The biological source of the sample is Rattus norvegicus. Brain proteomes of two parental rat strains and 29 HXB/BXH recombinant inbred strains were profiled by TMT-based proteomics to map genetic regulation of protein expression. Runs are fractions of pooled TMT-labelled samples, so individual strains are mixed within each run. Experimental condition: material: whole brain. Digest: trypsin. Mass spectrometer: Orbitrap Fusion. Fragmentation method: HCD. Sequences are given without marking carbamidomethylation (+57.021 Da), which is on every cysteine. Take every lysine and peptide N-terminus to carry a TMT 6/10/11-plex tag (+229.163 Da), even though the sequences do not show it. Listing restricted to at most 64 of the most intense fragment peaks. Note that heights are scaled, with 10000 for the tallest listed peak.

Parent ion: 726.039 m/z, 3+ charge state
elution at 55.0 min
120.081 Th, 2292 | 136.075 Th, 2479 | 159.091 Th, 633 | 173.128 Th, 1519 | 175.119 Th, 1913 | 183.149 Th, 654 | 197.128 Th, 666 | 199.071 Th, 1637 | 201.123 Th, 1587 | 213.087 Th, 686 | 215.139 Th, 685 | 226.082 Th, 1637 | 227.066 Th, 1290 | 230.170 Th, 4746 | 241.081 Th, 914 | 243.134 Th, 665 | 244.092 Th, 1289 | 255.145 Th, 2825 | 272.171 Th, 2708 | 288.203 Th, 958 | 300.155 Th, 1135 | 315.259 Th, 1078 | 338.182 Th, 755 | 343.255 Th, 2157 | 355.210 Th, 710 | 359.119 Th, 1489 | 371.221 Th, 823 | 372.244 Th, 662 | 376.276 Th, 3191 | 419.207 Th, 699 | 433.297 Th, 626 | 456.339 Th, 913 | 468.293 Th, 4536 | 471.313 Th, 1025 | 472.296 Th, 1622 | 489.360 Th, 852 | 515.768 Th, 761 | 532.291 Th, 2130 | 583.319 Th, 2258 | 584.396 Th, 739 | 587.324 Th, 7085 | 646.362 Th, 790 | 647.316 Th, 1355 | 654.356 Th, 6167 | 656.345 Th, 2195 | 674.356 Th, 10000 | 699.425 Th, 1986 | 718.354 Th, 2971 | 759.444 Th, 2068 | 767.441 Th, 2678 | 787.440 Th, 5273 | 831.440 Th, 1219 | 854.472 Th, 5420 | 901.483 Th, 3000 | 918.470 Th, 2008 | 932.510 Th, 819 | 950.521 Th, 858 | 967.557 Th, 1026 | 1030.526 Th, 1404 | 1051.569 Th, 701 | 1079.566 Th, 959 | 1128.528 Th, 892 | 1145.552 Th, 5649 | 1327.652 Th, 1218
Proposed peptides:
* IEDSINEDLSLADLM[Oxidation]PR, probability 99%
Monoisotopic mass: 2175.0932 Da | Matched intensity: 77% | Backbone bonds with an ion: 16 of 16 | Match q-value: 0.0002 | Protein match: Exosome RNA helicase MTR4 (Mtrex, A0A8I5ZXU0) | Residues: 82-98 | Observed mass: 2175.095 Da
Peak annotations: 674.356 = b_4 | 587.324 = b_3 | 654.356 = y_6-CH4SO | 1145.552 = b_8 | 854.472 = y_8-CH4SO | 787.440 = b_5 | 230.170 = tag ion | 468.293 = y_4-CH4SO | 901.483 = b_6 | 718.354 = y_6 | 255.145 = y_2-NH3 | 272.171 = y_2 | 767.441 = y_7-CH4SO | 583.319 = y_5-CH4SO | 656.345 = b_4-H2O | 343.255 = b_1 | 532.291 = y_4 | 759.444 = a_5 | 918.470 = y_8 | 175.119 = y_1 | 226.082 = internal NE-H2O | 472.296 = b_2 | 201.123 = internal SI | 173.128 = internal SI-CO | 359.119 = internal NED | 1030.526 = b_7 | 647.316 = y_5 | 244.092 = internal NE | 831.440 = y_7 | 1327.652 = b_10-H2O | 300.155 = internal LAD | 315.259 = a_1 | 967.557 = y_9-CH4SO | 1128.528 = b_8-NH3 | 646.362 = a_4 | 355.210 = y_3-CH4SO | 419.207 = y_3